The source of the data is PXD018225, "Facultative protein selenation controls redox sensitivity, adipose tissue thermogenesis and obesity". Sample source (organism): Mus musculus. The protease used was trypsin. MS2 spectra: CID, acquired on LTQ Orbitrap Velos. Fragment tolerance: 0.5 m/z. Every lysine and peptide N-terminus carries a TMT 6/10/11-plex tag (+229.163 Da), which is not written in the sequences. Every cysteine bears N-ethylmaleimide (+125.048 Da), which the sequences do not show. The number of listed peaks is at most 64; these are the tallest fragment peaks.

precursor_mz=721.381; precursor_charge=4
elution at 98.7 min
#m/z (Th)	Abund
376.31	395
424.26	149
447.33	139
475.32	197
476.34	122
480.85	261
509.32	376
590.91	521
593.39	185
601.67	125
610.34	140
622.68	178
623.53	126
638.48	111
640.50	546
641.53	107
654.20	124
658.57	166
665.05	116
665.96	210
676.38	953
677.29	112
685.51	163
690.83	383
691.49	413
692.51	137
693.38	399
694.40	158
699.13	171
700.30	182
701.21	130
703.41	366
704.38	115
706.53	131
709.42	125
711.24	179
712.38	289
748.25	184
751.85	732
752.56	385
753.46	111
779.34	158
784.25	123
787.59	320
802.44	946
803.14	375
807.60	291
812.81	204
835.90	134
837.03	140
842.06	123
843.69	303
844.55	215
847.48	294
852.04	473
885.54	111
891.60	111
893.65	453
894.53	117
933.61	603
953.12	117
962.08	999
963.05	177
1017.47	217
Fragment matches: 376.31 y1, 447.33 y2, 690.83 b11++, 703.41 y10++, 748.25 b5, 751.85 y11++, 802.44 y12++, 847.48 b6, 852.04 y13++, 933.61 y14++, 962.08 y15++, 1017.47 b8
Top hit: NFAGEVLGYVTPWNSHGYDVAK [high]
Share of listed intensity explained: 33%
Bonds covered: 10 of 21
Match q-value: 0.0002
From protein: Chitinase domain-containing protein 1 (Chid1, Q922Q9)
Observed mass: 2881.495 Da
Order not fixed by the main ion series: N1-E5, W13-V20